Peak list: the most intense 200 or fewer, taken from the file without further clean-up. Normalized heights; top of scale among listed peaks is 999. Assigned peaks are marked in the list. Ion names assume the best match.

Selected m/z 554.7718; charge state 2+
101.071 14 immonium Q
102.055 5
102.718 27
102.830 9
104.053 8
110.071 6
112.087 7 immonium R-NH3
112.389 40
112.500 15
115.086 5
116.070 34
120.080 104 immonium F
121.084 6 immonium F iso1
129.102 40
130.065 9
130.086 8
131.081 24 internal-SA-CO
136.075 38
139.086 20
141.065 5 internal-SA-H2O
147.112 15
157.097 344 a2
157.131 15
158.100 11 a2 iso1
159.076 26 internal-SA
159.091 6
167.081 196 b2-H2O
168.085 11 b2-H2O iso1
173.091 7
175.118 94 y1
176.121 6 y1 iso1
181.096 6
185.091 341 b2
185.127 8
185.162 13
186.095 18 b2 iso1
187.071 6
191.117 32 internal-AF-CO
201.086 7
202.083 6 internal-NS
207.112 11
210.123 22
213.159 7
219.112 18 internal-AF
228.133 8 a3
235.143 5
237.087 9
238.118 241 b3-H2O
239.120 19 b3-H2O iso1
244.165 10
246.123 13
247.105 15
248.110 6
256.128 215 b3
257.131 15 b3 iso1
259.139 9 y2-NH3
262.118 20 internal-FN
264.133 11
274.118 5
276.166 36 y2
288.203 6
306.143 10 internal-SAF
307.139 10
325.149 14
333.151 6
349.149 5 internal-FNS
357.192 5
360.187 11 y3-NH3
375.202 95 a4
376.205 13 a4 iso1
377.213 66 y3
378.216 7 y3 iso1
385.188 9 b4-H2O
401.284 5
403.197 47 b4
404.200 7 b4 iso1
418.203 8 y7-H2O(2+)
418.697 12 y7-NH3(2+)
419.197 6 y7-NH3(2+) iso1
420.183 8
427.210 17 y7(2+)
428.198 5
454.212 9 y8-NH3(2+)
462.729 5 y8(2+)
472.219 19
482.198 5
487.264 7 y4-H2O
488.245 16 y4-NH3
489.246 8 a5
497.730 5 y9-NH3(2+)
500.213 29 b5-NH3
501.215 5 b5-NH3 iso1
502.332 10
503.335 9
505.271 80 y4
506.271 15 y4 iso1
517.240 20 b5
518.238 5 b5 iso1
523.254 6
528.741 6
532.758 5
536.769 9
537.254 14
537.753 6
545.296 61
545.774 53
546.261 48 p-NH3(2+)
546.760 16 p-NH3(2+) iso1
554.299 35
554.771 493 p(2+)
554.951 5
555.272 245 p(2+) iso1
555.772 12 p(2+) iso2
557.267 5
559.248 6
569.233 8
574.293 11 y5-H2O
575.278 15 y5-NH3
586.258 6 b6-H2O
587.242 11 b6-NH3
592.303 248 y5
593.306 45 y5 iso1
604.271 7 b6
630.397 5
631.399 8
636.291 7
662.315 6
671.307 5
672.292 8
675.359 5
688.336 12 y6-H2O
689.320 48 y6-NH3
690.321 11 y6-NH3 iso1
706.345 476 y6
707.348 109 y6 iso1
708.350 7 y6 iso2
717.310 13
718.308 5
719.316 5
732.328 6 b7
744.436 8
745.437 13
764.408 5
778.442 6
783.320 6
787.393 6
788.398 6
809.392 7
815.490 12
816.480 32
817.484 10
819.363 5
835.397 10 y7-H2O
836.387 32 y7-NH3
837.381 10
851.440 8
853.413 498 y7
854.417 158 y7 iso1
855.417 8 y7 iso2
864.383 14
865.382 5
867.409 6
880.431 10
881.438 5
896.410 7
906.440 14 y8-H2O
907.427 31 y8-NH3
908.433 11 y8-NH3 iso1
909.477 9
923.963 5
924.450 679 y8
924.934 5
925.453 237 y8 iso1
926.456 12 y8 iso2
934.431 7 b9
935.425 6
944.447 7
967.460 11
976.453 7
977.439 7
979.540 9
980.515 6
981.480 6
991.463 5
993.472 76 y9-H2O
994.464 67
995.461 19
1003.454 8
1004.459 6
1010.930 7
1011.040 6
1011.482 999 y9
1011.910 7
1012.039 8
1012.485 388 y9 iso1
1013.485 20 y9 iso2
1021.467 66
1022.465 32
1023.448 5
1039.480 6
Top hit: PSAFNSQTTR
Est. probability: 0.99
Molecular formula: C46H73N15O17
Error: -1.7 ppm
Matched intensity: 85%
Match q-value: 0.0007
Neutral mass: 1107.529 Da
Termini: one end was not made by the enzyme
Stretches of unproven order: none

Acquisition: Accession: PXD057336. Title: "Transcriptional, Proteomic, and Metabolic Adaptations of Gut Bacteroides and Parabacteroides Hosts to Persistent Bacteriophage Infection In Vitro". Protease used: trypsin. Instrument: Orbitrap Exploris 480, HCD.